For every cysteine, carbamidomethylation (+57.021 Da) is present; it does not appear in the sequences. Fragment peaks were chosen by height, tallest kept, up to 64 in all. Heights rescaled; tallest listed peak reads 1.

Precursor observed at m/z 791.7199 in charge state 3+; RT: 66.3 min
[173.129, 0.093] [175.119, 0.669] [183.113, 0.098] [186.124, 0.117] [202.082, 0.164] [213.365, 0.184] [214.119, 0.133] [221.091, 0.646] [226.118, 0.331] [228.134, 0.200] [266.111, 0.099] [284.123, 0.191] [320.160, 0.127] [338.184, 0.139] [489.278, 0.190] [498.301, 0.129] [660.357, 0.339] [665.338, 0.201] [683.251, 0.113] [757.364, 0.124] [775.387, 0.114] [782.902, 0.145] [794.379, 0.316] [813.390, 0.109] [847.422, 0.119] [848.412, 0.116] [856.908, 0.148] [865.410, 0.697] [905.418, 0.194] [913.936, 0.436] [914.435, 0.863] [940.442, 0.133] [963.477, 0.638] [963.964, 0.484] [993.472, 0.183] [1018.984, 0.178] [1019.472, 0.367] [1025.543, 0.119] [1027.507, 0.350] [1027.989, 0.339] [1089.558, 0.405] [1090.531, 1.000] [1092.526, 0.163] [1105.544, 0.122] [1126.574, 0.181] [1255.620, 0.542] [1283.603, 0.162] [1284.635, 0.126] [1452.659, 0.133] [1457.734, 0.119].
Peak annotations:
y1+ 175.119
internal-VN-CO 186.124
internal-NS 202.082
internal-VN 214.119
b2+ 221.091
internal-PQ 226.118
internal-VQ 228.134
b3+ 320.160
y2+ 338.184
y5+ 665.338
y6+ 794.379
y14++ 813.390
y7-H2O+ 847.422
y15-NH3++ 848.412
y15++ 856.908
y7+ 865.410
y16-NH3++ 905.418
y16++ 913.936
y16++ isotope 914.435
y17++ 963.477
y8+ 993.472
y18-NH3++ 1018.984
y18++ 1027.507
y9+ 1090.531
y20++ 1105.544
a12+ 1255.620
b12+ 1283.603
Leading candidate: YGVQVNSLGLTEPQAENNVYR, carrying a sodium ion in place of a proton (+21.982 Da) at an undetermined site
Confidence: strong
Other contenders: none
Observed mass: 2372.138 Da

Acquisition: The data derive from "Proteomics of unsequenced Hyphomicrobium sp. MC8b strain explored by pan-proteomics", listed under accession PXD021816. Sampled organism(s): Hyphomicrobium sp. MC8b. Proteolysis was carried out with trypsin. The data come from Q Exactive HF.